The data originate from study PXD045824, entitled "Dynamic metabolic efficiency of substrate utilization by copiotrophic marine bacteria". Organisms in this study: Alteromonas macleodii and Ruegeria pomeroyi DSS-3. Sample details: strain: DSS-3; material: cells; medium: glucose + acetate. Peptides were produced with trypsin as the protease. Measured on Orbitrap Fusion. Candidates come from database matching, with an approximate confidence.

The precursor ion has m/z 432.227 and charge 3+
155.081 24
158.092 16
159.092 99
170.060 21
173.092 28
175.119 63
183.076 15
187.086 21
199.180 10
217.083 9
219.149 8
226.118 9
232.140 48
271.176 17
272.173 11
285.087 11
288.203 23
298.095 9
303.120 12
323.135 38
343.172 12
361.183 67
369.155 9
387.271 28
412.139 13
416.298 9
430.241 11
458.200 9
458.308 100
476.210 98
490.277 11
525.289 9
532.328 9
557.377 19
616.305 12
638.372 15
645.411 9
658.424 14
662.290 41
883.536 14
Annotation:
175.119 y1
288.203 y2
387.271 y3
458.308 y4
557.377 y5
658.424 y6
883.536 y8
412.139 b3
158.092 y1-17
271.176 y2-17
Possible peptides: {"NC(+57.02)HPQTVAVIR": "very high, 99%"}
Modified residues: carbamidomethylation on C2 | Elemental formula: C54H91N19O16S | Monoisotopic mass: 1293.6612 Da | Bonds covered: 7 of 10 | Taxon: Ruegeria pomeroyi | Neutral mass: 1293.659 Da | Order not shown by the fragments: N1-H3, P4-Q5